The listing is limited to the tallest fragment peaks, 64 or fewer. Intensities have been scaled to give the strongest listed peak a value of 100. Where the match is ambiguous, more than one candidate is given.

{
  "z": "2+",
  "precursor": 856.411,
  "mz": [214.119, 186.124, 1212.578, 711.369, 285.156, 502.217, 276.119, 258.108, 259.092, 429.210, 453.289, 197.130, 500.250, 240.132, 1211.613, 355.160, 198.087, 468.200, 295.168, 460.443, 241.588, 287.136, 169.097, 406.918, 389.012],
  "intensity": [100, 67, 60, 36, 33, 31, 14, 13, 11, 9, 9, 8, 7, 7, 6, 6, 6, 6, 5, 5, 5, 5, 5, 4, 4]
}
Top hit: NVASGAPVQKEEPEQE (good)
Mods: none
Calculated monoisotopic mass: 1710.8061 Da
Explained intensity: 88%
Peptide ends: one end was not made by the enzyme
Peak annotations:
* 169.10 = int(AP)
* 186.12 = a2
* 197.13 = int(PV)
* 214.12 = b2
* 258.11 = y2-18
* 259.09 = y2-17
* 276.12 = y2
* 285.16 = b3
* 287.14 = int(ASGA)
* 355.16 = b4-17
* 429.21 = b5
* 500.25 = b6
* 502.22 = y4
* 711.37 = int(PVQKEE)
* 1212.58 = y10

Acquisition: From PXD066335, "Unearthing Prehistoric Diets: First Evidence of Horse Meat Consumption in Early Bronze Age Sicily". Sample details: material: pottery residue (ceramic sherd powder); setting: archaeological site, Early Bronze Age ritual enclosure; time: Early Bronze Age (third millennium BCE); extract: sequential acidic and alkaline SDS extraction, pooled. Enzymatic digestion was performed using trypsin. MS instrument: Q Exactive Plus. Fragment m/z values are singly charged equivalents where a charge could be assigned, and as recorded otherwise.